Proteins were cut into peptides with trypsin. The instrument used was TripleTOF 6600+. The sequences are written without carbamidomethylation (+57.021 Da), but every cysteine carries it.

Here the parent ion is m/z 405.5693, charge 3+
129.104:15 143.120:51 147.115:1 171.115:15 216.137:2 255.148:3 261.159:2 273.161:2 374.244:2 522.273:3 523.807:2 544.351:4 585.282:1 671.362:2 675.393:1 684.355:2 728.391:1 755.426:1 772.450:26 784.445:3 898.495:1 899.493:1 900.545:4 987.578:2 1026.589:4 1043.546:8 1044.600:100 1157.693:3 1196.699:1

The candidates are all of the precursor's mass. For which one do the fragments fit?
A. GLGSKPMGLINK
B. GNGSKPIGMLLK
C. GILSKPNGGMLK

GLGSKPMGLINK, listed as A. Series b and y, matched ions: 12 for A, 2 for B and 4 for C.

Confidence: confident, 99%
Ion assignments: 129.10 [y1-18] | 143.12 [a2] | 147.12 [y1] | 171.12 [b2] | 216.14 [int SK] | 255.15 [int GSK-18] | 261.16 [y2] | 273.16 [int GSK] | 374.24 [y3] | 544.35 [y5] | 671.36 [b7] | 675.39 [y6] | 728.39 [b8] | 755.43 [y7-17] | 772.45 [y7] | 900.55 [y8] | 987.58 [y9] | 1026.59 [y10-18] | 1044.60 [y10] | 1157.69 [y11]